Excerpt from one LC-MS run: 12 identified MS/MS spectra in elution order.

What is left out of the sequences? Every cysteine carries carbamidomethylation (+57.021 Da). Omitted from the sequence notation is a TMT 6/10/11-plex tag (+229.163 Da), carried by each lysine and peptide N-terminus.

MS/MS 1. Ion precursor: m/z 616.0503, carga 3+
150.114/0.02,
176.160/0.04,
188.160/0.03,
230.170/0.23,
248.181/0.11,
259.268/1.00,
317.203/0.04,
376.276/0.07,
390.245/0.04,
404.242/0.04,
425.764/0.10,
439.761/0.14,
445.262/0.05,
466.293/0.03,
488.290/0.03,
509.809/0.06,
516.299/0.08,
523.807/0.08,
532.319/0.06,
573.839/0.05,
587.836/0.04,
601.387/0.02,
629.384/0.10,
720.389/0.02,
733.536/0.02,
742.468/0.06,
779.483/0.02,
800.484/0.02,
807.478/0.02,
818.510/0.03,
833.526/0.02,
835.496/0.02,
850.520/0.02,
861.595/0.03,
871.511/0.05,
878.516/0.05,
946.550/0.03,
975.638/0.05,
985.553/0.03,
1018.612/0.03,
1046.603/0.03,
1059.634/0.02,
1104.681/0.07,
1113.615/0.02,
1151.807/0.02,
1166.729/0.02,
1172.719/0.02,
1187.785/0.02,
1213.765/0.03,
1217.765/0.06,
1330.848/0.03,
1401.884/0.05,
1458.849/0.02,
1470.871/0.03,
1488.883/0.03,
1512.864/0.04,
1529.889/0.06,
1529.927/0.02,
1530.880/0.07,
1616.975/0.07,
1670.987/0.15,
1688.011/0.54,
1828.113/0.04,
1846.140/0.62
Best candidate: SQALIENQKK
Confidence in the match: near certain
Other possibilities: none close
Modified residues: only the fixed ones
Calculated monoisotopic mass: 1845.1292 Da
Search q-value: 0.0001
Source protein: Spore coat protein W (cotW, Q08310)
Marked peaks:
376.276,y1
733.536,y2
861.595,y3
975.638,y4
1104.681,y5
1217.765,y6
1330.848,y7
1401.884,y8
317.203,b1
445.262,b2
516.299,b3
629.384,b4
742.468,b5
871.511,b6
985.553,b7
1113.615,b8
1470.871,b9
601.387,a4
1846.140,precursor
230.170,tag ion

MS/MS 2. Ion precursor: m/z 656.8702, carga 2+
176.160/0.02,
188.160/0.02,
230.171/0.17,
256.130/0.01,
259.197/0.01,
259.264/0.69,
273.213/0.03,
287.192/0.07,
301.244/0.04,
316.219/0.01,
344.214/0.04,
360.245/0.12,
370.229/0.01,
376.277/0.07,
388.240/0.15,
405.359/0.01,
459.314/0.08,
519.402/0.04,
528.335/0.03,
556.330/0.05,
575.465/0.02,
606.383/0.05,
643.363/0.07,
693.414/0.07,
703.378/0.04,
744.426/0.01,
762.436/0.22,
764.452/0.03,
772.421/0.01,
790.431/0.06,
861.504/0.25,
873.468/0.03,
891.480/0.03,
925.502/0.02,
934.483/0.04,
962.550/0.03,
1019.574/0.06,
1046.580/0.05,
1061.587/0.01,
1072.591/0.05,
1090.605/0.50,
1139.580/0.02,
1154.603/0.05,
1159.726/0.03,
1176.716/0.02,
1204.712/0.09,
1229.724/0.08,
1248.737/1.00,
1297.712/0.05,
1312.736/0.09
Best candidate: GTPASFM[+15.9949]K
Confidence in the match: very likely
Other possibilities: none close
Modified residues: oxidation on M7
Calculated monoisotopic mass: 1311.7263 Da
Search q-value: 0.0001
Source protein: NADH dehydrogenase-like protein YumB (yumB, O05267)
Marked peaks:
376.277,y1
925.502,y6
287.192,b1
388.240,b2
556.330,b4
643.363,b5
790.431,b6
459.314,y2-CH4SO
606.383,y3-CH4SO
693.414,y4-CH4SO
764.452,y5-CH4SO
861.504,y6-CH4SO
962.550,y7-CH4SO
370.229,b2-H2O
772.421,b6-H2O
873.468,b7-CH4SO
259.197,a1
360.245,a2
528.335,a4
762.436,a6
1312.736,precursor
230.171,tag ion

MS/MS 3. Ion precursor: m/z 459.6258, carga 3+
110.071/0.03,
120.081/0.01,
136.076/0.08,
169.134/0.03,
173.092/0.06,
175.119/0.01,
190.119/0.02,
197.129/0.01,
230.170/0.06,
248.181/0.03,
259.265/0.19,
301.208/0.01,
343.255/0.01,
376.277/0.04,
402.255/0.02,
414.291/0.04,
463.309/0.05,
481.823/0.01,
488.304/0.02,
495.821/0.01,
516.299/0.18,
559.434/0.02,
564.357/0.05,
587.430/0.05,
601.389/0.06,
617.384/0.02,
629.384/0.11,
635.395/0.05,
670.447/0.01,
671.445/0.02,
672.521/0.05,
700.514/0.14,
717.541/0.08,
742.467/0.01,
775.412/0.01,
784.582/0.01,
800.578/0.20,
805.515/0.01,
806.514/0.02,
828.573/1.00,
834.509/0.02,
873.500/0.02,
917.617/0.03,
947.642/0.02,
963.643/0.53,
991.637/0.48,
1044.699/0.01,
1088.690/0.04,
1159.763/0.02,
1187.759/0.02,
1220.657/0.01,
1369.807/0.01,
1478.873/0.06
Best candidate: ATNILATSK
Confidence in the match: very likely
Other possibilities: none close
Modified residues: only the fixed ones
Calculated monoisotopic mass: 1375.8441 Da
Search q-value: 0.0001
Source protein: UDP-N-acetylmuramoylalanine--D-glutamate ligase (murD, Q03522)
Marked peaks:
376.277,y1
463.309,y2
564.357,y3
635.395,y4
488.304,y7++
301.208,b1
402.255,b2
516.299,b3
629.384,b4
742.467,b5
617.384,y4-H2O
601.389,a4
230.170,tag ion

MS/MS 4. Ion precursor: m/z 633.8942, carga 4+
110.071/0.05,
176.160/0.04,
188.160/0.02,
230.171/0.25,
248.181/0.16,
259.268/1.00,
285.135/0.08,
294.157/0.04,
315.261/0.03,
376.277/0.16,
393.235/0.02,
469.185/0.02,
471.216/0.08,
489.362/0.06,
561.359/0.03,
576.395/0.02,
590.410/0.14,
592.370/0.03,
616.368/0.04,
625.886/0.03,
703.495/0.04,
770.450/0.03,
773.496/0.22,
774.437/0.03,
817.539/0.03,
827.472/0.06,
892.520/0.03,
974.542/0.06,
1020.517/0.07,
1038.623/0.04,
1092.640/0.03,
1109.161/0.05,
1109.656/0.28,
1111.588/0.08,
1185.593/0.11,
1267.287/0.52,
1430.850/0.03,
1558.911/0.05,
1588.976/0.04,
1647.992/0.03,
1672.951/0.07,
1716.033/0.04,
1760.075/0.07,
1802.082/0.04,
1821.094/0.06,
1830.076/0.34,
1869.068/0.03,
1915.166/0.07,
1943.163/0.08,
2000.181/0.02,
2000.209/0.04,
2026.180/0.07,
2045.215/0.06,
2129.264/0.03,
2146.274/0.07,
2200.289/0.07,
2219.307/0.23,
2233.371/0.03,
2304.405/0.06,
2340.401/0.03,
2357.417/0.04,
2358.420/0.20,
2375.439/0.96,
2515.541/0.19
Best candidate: AKDLGTGKEQNITIK
Confidence in the match: very likely
Other possibilities: none close
Modified residues: only the fixed ones
Calculated monoisotopic mass: 2531.5458 Da
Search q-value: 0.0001
Source protein: Chaperone protein DnaK (dnaK, P17820)
Marked peaks:
376.277,y1
489.362,y2
590.410,y3
703.495,y4
817.539,y5
1760.075,y12
773.496,b3
1716.033,b10
1830.076,b11
1943.163,b12
1802.082,a11
1915.166,a12
230.171,tag ion

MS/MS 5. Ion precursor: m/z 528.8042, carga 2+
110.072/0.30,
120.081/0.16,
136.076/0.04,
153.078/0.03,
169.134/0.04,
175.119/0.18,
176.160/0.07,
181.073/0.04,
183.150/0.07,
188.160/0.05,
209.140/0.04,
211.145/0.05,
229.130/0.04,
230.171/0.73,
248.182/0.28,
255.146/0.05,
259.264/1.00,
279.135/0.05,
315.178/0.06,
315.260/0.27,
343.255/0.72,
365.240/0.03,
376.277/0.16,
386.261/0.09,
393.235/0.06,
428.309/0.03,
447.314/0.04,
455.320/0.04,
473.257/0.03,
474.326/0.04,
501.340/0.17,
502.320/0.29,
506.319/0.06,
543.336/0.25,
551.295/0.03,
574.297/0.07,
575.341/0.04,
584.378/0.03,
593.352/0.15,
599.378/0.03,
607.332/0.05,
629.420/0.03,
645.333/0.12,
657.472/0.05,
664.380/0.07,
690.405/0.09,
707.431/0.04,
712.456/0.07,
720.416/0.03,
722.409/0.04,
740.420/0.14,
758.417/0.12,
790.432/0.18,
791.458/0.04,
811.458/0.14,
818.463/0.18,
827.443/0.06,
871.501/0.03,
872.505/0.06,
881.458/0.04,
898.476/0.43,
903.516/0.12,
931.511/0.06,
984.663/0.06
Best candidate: YLSFAAR
Confidence in the match: very likely
Other possibilities: none close
Modified residues: only the fixed ones
Calculated monoisotopic mass: 1055.5967 Da
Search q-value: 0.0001
Source protein: Uncharacterized HTH-type transcriptional regulator YwbI (ywbI, P39592)
Marked peaks:
175.119,y1
551.295,y5
664.380,y6
393.235,b1
506.319,b2
593.352,b3
740.420,b4
811.458,b5
229.130,y2-NH3
575.341,b3-H2O
722.409,b4-H2O
365.240,a1
120.081,immonium F
136.076,immonium Y
230.171,tag ion

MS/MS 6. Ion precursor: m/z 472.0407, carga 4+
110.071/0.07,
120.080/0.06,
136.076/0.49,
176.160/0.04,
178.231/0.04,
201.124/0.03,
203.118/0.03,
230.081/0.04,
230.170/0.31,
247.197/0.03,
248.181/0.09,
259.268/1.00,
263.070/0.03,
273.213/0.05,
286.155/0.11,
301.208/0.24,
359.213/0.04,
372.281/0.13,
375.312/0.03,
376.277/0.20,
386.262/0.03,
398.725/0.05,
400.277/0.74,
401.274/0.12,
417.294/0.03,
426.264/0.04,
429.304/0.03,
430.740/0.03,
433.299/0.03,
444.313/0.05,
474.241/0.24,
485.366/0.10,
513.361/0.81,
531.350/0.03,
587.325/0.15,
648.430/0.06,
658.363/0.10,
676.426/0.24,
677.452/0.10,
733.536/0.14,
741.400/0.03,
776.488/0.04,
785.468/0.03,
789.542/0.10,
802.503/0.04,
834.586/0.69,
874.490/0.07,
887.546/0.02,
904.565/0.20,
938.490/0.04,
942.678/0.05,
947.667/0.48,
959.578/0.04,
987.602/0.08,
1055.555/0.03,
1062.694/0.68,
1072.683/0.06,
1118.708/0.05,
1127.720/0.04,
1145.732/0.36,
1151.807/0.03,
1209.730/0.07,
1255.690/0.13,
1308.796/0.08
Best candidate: AVIYM[+15.9949]DITKK
Confidence in the match: near certain
Other possibilities: none close
Modified residues: oxidation on M5
Calculated monoisotopic mass: 1884.1363 Da
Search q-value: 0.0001
Source protein: Sporulation protein YpeB (ypeB, P38490)
Marked peaks:
376.277,y1
733.536,y2
834.586,y3
947.667,y4
1062.694,y5
1209.730,y6
301.208,b1
400.277,b2
513.361,b3
676.426,b4
938.490,b6
1145.732,y6-CH4SO
1308.796,y7-CH4SO
874.490,b6-CH4SO
273.213,a1
372.281,a2
485.366,a3
648.430,a4
263.070,internal-M[+15.9949]D
136.076,immonium Y
230.170,tag ion

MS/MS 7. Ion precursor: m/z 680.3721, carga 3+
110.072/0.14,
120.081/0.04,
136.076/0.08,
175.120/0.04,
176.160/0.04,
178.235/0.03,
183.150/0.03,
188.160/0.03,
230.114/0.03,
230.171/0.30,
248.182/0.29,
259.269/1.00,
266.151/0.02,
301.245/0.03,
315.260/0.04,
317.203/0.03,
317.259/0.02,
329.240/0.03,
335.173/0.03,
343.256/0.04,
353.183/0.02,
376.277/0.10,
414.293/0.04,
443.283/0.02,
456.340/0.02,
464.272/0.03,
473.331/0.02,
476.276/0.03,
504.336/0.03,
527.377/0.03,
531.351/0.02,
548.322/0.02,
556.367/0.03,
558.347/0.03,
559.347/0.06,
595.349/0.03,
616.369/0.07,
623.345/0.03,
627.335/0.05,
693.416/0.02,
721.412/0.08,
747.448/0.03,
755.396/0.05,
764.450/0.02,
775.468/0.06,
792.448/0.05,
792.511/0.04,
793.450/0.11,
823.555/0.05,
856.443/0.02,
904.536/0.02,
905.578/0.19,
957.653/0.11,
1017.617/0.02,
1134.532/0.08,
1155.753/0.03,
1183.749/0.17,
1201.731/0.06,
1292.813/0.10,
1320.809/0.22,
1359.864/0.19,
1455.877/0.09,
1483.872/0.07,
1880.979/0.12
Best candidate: SFYQTYDIPYKR
Confidence in the match: very likely
Other possibilities: none close
Modified residues: only the fixed ones
Calculated monoisotopic mass: 2038.0930 Da
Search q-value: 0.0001
Source protein: Uncharacterized ATPase YjoB (yjoB, O34703)
Marked peaks:
175.120,y1
905.578,y5
317.203,b1
464.272,b2
627.335,b3
755.396,b4
856.443,b5
1134.532,b7
775.468,y4-NH3
120.081,immonium F
136.076,immonium Y
230.171,tag ion

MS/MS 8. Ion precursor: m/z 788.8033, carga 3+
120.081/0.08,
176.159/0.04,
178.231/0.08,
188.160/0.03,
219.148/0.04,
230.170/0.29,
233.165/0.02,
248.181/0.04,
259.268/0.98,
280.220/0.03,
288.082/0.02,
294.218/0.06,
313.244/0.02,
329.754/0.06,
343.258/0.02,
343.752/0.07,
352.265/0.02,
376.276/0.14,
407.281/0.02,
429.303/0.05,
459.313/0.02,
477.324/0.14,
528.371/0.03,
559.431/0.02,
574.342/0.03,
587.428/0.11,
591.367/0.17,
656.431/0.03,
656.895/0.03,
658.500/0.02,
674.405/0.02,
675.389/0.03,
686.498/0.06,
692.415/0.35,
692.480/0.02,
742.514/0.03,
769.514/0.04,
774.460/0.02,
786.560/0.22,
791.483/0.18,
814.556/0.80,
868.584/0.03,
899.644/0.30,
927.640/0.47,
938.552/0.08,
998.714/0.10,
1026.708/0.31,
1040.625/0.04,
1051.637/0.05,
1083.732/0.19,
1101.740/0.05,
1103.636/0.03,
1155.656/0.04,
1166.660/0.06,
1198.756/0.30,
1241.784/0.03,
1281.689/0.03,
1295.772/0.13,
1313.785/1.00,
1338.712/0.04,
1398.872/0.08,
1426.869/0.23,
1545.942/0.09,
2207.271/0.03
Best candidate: KVQLVGDDLFVTNTK
Confidence in the match: very likely
Other possibilities: none close
Modified residues: only the fixed ones
Calculated monoisotopic mass: 2363.4033 Da
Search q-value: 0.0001
Source protein: Enolase (eno, P37869)
Marked peaks:
376.276,y1
477.324,y2
591.367,y3
692.415,y4
791.483,y5
938.552,y6
1051.637,y7
1166.660,y8
1281.689,y9
1338.712,y10
587.428,b1
294.218,b1++
686.498,b2
343.752,b2++
814.556,b3
927.640,b4
1026.708,b5
1083.732,b6
1198.756,b7
1313.785,b8
1426.869,b9
459.313,y2-H2O
574.342,y3-NH3
674.405,y4-H2O
675.389,y4-NH3
774.460,y5-NH3
1295.772,b8-H2O
559.431,a1
658.500,a2
786.560,a3
899.644,a4
998.714,a5
1398.872,a9
288.082,internal-GDD
120.081,immonium F
230.170,tag ion

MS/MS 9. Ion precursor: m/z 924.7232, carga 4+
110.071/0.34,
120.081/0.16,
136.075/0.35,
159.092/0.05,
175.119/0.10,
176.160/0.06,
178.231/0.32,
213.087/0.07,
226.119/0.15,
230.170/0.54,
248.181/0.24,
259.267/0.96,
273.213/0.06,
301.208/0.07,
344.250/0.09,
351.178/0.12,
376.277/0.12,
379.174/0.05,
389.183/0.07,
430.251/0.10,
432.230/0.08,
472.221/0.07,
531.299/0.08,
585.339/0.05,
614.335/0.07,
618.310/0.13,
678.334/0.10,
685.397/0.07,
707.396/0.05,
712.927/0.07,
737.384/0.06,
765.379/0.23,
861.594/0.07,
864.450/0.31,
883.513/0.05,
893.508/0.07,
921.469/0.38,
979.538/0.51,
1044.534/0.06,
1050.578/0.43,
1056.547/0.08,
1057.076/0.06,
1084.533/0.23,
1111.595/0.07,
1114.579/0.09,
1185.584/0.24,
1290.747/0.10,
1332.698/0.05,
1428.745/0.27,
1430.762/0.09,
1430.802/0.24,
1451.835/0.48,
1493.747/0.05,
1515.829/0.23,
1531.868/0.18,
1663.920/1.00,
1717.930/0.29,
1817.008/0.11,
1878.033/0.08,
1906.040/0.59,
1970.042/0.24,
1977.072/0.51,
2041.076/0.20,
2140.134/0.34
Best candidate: AETM[+15.9949]FSVFKPDIEAYPSGHAFFM[+15.9949]QSVLR
Confidence in the match: very likely
Other possibilities: none close
Modified residues: oxidation on M4 and oxidation on M23
Calculated monoisotopic mass: 3694.8570 Da
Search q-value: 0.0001
Source protein: Uncharacterized protein YyaL (yyaL, P37512)
Marked peaks:
175.119,y1
1114.579,y9
301.208,b1
430.251,b2
531.299,b3
678.334,b4
1515.829,b9
1970.042,b13
2041.076,b14
585.339,y5-NH3
685.397,y6-CH4SO
979.538,y8-CH4SO
1050.578,y9-CH4SO
1428.745,y13-CH4SO
614.335,b4-CH4SO
1451.835,b9-CH4SO
1663.920,b11-CH4SO
1906.040,b13-CH4SO
1977.072,b14-CH4SO
2140.134,b15-CH4SO
273.213,a1
110.071,immonium H
120.081,immonium F
136.075,immonium Y
230.170,tag ion
Probably co-isolated: DSWFVGYTPQYTAAVWTGM[+15.9949]GENEAGKK [z=4] - y1 376.277, b2 432.230, b3 618.310, b4 765.379, y4 861.594, b5 864.450, b6 921.469, b7 1084.533, b8 1185.584, y8 1290.747

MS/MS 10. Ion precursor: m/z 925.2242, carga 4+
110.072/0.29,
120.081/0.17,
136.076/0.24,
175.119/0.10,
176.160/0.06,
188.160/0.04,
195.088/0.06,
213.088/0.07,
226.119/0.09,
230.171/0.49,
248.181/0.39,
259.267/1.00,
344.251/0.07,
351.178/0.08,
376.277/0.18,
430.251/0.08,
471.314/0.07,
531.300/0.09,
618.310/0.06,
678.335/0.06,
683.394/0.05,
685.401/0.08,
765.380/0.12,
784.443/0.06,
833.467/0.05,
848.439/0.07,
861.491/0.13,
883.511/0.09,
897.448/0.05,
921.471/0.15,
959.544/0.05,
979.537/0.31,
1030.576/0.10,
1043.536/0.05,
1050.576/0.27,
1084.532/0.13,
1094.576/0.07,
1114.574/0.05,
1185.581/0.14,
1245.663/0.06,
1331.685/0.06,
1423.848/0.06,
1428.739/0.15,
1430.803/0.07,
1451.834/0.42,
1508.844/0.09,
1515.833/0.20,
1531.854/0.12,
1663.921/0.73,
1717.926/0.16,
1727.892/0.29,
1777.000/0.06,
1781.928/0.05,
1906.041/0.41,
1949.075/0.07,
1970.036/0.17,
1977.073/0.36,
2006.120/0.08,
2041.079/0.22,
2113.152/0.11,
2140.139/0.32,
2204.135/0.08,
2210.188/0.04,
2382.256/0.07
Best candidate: AETM[+15.9949]FSVFKLDIDAYPSGHAFFM[+15.9949]QSVLR
Confidence in the match: very likely
Other possibilities: none close
Modified residues: oxidation on M4 and oxidation on M23
Calculated monoisotopic mass: 3696.8726 Da
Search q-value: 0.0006
Source protein: Thymidylate kinase (B4122_1363, A0AAP1E4N4)
Marked peaks:
175.119,y1
1043.536,y8
1114.574,y9
430.251,b2
531.300,b3
678.335,b4
1515.833,b9
685.401,y6-CH4SO
979.537,y8-CH4SO
1050.576,y9-CH4SO
1331.685,y12-CH4SO
1428.739,y23-NH3++
848.439,b6-CH4SO
1451.834,b9-CH4SO
1094.576,b15-H2O++
110.072,immonium H
120.081,immonium F
136.076,immonium Y
230.171,tag ion
Probably co-isolated: DSWFVGYTPQYTAAVWTGM[+15.9949]GENEAGKK [z=4] - y1 376.277, b3 618.310, b4 765.380, b6 921.471, b7 1084.532, b8 1185.581, y12 1781.928

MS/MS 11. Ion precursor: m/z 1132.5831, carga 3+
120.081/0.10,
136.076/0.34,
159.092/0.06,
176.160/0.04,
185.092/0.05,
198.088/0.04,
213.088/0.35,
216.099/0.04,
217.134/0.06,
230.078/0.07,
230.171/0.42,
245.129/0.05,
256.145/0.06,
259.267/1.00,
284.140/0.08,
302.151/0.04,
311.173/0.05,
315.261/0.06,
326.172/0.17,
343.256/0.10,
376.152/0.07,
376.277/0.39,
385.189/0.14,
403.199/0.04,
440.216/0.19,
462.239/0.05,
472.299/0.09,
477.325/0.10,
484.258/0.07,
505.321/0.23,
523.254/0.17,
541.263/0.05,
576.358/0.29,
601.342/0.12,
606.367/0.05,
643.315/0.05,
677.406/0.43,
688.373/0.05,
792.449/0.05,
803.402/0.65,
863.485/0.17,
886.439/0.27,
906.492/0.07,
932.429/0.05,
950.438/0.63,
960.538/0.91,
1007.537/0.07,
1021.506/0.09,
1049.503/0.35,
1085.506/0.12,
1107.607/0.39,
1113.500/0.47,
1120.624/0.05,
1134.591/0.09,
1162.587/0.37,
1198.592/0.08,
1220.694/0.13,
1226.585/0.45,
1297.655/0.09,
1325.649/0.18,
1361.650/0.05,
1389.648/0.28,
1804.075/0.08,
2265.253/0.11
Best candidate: IEESDM[+15.9949]YLYPDLNTFVIFPWTAEK
Confidence in the match: very likely
Other possibilities: none close
Modified residues: oxidation on M6
Calculated monoisotopic mass: 3394.7089 Da
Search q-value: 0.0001
Source protein: Glutamine synthetase (glnA, P12425)
Marked peaks:
376.277,y1
505.321,y2
576.358,y3
677.406,y4
863.485,y5
960.538,y6
1107.607,y7
1220.694,y8
343.256,b1
472.299,b2
601.342,b3
688.373,b4
803.402,b5
950.438,b6
1113.500,b7
1226.585,b8
1389.648,b9
886.439,b6-CH4SO
932.429,b6-H2O
1049.503,b7-CH4SO
1162.587,b8-CH4SO
1325.649,b9-CH4SO
315.261,a1
1085.506,a7
1198.592,a8
1361.650,a9
185.092,internal-PD-CO
198.088,internal-NT-H2O
213.088,internal-PD
216.099,internal-NT
217.134,internal-FP-CO
245.129,internal-FP
256.145,internal-PW-CO
284.140,internal-PW
326.172,internal-PDL
376.152,internal-YPD
385.189,internal-PWT
440.216,internal-PDLN
462.239,internal-NTFV
541.263,internal-PDLNT
120.081,immonium F
136.076,immonium Y
159.092,immonium W
230.171,tag ion

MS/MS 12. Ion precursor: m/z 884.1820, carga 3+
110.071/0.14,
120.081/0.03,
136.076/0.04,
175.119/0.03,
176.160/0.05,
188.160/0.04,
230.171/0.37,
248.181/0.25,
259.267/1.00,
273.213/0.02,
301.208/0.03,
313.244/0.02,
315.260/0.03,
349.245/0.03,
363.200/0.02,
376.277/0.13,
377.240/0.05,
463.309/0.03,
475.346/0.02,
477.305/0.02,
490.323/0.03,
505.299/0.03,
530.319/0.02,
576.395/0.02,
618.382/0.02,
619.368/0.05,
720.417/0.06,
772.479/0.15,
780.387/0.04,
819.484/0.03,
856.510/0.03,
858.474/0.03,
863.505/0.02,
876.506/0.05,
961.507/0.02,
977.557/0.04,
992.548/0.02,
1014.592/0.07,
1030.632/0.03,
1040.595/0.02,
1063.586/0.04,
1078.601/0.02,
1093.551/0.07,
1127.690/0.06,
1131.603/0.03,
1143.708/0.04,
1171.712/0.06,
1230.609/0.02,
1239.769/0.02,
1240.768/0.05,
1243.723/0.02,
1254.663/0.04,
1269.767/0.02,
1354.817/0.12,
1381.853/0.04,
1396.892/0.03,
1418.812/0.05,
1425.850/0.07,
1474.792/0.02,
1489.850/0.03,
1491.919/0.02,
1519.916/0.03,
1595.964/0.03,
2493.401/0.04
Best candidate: FIETVGTYNPVAKPAEVK
Confidence in the match: near certain
Other possibilities: none close
Modified residues: only the fixed ones
Calculated monoisotopic mass: 2649.5350 Da
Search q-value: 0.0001
Source protein: Small ribosomal subunit protein bS16 (rpsP, P21474)
Marked peaks:
376.277,y1
475.346,y2
772.479,y5
1396.892,y9
377.240,b1
490.323,b2
619.368,b3
720.417,b4
819.484,b5
876.506,b6
977.557,b7
1254.663,b9
349.245,a1
120.081,immonium F
136.076,immonium Y
230.171,tag ion

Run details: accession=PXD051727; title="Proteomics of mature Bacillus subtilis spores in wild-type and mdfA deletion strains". The sample was obtained from Bacillus subtilis PY79. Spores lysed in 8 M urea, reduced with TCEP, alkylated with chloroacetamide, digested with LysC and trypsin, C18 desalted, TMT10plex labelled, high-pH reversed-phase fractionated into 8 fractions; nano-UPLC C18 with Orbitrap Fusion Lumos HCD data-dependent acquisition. The peptides come from proteins digested with trypsin.